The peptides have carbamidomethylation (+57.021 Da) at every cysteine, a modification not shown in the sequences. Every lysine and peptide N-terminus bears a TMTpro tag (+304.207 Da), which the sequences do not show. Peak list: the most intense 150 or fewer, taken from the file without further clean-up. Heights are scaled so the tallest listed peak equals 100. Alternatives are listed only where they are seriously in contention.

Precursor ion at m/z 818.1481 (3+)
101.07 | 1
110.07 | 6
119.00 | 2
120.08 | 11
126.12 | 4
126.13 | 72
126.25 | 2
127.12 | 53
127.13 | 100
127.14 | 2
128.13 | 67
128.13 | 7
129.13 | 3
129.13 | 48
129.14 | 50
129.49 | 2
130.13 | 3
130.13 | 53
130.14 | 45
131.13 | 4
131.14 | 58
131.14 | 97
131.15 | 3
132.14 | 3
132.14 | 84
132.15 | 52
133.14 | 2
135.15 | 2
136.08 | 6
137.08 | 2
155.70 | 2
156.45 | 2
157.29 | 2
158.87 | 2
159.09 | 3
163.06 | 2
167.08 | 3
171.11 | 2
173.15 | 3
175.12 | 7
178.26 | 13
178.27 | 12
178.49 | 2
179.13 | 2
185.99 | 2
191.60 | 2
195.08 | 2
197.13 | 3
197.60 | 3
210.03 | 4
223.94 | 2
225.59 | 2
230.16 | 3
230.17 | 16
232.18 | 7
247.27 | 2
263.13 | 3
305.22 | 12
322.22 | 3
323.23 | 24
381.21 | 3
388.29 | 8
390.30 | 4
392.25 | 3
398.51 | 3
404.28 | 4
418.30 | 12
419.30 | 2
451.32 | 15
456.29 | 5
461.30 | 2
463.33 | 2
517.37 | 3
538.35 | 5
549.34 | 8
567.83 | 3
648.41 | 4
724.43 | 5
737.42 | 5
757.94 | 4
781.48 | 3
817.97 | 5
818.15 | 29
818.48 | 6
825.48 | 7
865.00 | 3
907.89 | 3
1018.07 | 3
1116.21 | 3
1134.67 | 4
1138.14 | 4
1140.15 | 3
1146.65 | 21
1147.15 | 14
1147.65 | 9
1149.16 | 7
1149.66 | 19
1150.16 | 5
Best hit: LMVSVSGRPSPVITWSK
Confidence: 99%
Next best: none
Explained intensity: 76%; Protein: Titin (Ttn, A2ASS6); Protein positions: 31255-31271; Taxon: Mus musculus; Observed mass: 2451.422 Da; Order not fixed by the main ion series: S4-R8, P9-V12
Ions assigned: reporter = 126.12, reporter = 126.13, reporter = 127.12, reporter = 127.13, reporter = 127.14, reporter = 128.13, reporter = 128.13, reporter = 129.13, reporter = 129.13, reporter = 129.14, reporter = 130.13, reporter = 130.13, reporter = 130.14, reporter = 131.13, reporter = 131.14, reporter = 131.14, reporter = 131.15, reporter = 132.14, reporter = 132.14, reporter = 132.15, reporter = 133.14, reporter = 135.15, imm. W = 159.09, whole tag = 305.22, internal PSPV = 381.21, a1 = 390.30, b1 = 418.30, b1 isotope = 419.30, y1 = 451.32, y2 = 538.35, b2 = 549.34, b8++ = 567.83, b3 = 648.41, y3 = 724.43, b12++ = 757.94, precursor+++ = 818.15, precursor+++ isotope = 818.48, y4 = 825.48, b14++ = 865.00, y16++ = 1018.07, b8 = 1134.67

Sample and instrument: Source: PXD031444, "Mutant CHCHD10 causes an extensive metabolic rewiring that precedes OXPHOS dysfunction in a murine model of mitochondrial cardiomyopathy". The sample was obtained from Mus musculus. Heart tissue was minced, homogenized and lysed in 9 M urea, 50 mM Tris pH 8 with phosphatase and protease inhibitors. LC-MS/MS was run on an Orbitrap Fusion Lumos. Experimental condition: material: heart. Proteolysis: trypsin. MS2 spectra: HCD, acquired on Orbitrap Fusion Lumos.